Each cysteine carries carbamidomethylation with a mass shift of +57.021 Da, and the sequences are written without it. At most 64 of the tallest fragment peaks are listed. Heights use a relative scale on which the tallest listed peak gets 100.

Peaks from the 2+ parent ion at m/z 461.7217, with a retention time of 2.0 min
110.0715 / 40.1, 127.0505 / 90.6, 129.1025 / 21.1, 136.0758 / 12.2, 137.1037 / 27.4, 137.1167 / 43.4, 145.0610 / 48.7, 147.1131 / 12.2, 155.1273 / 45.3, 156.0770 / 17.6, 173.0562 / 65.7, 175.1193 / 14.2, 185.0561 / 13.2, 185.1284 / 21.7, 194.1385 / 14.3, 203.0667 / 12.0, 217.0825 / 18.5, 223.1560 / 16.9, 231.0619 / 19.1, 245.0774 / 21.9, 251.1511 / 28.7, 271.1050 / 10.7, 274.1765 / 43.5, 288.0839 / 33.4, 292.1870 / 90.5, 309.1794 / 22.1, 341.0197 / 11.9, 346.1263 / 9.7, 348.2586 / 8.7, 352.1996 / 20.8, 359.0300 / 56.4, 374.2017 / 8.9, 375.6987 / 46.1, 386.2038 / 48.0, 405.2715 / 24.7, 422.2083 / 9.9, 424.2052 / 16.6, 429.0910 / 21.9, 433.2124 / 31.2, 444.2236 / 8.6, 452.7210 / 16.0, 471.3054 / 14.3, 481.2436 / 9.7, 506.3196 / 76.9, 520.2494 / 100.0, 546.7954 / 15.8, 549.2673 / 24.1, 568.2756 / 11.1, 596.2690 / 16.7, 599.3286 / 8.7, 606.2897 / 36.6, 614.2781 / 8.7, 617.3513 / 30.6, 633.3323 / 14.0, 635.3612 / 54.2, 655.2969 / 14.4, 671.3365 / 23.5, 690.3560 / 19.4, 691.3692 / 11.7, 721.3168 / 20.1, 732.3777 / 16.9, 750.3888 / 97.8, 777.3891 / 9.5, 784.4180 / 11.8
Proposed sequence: GDDETLHK[+8.0142] 99%
Mods: a heavy SILAC label on K8
Monoisotopic mass: 921.4283 Da
Error: +0.6 ppm
Matched intensity: 56%
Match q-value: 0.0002
Precursor neutral mass: 921.429 Da
Residues the ladder does not order: none
Peaks accounted for: [(110.0715, "immonium H"), (137.1167, "y1-H2O"), (145.0610, "a2"), (155.1273, "y1"), (173.0562, "b2"), (203.0667, "int DD-CO"), (217.0825, "int DE-CO"), (223.1560, "int LH-CO"), (231.0619, "int DD"), (245.0774, "int DE"), (251.1511, "int LH"), (274.1765, "y2-H2O"), (288.0839, "b3"), (292.1870, "y2"), (309.1794, "y5-H2O++"), (346.1263, "int DET"), (352.1996, "int TLH"), (375.6987, "y6++"), (405.2715, "y3"), (424.2052, "y7-H2O++"), (433.2124, "y7++"), (452.7210, "precursor-H2O++"), (481.2436, "int ETLH"), (506.3196, "y4"), (617.3513, "y5-H2O"), (635.3612, "y5"), (732.3777, "y6-H2O"), (750.3888, "y6")]

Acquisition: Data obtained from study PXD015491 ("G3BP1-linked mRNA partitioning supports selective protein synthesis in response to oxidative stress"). Species: Homo sapiens. The sample: strain: PC-3; material: cells; extract: streptavidin pull-down of APEX-biotinylated proteins; silac mix: light empty-vector APEX control and heavy APEX-G3BP1. The protease used was trypsin. Peptides were fragmented with HCD and the spectra were recorded on Orbitrap Fusion Lumos.